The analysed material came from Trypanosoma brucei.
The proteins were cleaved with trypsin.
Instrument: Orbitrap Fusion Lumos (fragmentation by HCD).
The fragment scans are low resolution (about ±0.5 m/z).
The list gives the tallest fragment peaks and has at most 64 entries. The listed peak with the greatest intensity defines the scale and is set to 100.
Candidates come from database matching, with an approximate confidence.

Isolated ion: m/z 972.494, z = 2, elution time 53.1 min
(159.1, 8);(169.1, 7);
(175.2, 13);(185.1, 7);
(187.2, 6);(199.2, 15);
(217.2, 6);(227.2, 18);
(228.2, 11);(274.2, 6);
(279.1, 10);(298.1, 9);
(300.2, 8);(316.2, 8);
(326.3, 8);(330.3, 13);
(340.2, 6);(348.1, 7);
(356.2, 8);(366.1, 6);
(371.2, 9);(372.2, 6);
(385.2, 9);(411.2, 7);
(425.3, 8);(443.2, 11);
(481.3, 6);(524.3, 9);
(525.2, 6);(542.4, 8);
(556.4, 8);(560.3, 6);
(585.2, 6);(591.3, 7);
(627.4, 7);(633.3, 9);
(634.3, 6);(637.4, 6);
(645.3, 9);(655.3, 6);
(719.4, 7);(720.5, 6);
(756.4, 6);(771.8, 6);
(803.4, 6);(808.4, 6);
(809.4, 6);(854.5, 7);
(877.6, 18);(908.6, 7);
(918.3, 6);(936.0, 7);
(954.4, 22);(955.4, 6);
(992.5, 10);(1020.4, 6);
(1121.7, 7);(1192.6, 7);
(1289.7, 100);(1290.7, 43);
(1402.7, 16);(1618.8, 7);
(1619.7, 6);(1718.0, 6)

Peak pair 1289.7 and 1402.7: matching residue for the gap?
A gap of 113.0 fits leucine or isoleucine (L/I), residue mass 113.1.

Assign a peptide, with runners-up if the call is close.
LLVSELPAEDSAGAMGEVR (prob. 0.99)

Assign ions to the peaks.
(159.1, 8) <n/a>;(169.1, 7) <n/a>;
(175.2, 13) <y1>;(185.1, 7) <n/a>;
(187.2, 6) <n/a>;(199.2, 15) <a2>;
(217.2, 6) <n/a>;(227.2, 18) <b2>;
(228.2, 11) <n/a>;(274.2, 6) <y2>;
(279.1, 10) <n/a>;(298.1, 9) <n/a>;
(300.2, 8) <n/a>;(316.2, 8) <n/a>;
(326.3, 8) <b3>;(330.3, 13) <n/a>;
(340.2, 6) <n/a>;(348.1, 7) <n/a>;
(356.2, 8) <n/a>;(366.1, 6) <n/a>;
(371.2, 9) <n/a>;(372.2, 6) <n/a>;
(385.2, 9) <y3-H2O>;(411.2, 7) <n/a>;
(425.3, 8) <n/a>;(443.2, 11) <y4-NH3>;
(481.3, 6) <n/a>;(524.3, 9) <b5-H2O>;
(525.2, 6) <n/a>;(542.4, 8) <b5>;
(556.4, 8) <n/a>;(560.3, 6) <n/a>;
(585.2, 6) <n/a>;(591.3, 7) <y5>;
(627.4, 7) <a6>;(633.3, 9) <n/a>;
(634.3, 6) <n/a>;(637.4, 6) <b6-H2O>;
(645.3, 9) <y6-NH3 or y13++>;(655.3, 6) <b6>;
(719.4, 7) <y7>;(720.5, 6) <n/a>;
(756.4, 6) <n/a>;(771.8, 6) <n/a>;
(803.4, 6) <n/a>;(808.4, 6) <n/a>;
(809.4, 6) <n/a>;(854.5, 7) <n/a>;
(877.6, 18) <y9>;(908.6, 7) <n/a>;
(918.3, 6) <n/a>;(936.0, 7) <n/a>;
(954.4, 22) <n/a>;(955.4, 6) <n/a>;
(992.5, 10) <y10>;(1020.4, 6) <n/a>;
(1121.7, 7) <y11>;(1192.6, 7) <y12>;
(1289.7, 100) <y13>;(1290.7, 43) <y13 isotope>;
(1402.7, 16) <y14>;(1618.8, 7) <y16>;
(1619.7, 6) <y16 isotope>;(1718.0, 6) <n/a>